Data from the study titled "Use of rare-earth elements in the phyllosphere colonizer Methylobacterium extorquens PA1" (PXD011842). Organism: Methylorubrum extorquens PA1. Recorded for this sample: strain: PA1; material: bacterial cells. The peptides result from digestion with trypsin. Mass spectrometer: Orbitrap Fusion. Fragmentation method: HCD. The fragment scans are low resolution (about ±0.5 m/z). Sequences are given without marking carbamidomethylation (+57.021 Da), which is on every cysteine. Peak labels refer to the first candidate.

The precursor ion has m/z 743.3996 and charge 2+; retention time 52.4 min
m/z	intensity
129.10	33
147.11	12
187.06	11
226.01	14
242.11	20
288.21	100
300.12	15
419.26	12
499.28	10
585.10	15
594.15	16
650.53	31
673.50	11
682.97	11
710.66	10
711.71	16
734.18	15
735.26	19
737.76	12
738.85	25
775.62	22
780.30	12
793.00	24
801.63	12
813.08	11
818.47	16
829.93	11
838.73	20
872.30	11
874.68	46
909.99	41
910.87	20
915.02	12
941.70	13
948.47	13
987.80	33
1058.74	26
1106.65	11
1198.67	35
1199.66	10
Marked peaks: y2 +LR 288.21; y6 775.62; y7 +V 874.68; y8 +L 987.80; y9 +A 1058.74; y10^2 +Q 594.15; y11^2 +L 650.53; b2 +GE 187.06; b3 +L 300.12; b5 +QA 499.28; b7 +LV 711.71; b11 1198.67; y10-18^2 585.10; b11 iso1 1199.66
Candidate: GELQALVEKDDLR (firm)
PTMs: none
Precursor error: +0.8 ppm
Intensity explained: 48%
Bonds covered: 7 of 12
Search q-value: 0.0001
Protein match: Transaldolase (tal, A0AAX3WE21)
Position in protein: 28-40
Species: Methylorubrum extorquens
Observed mass: 1484.785 Da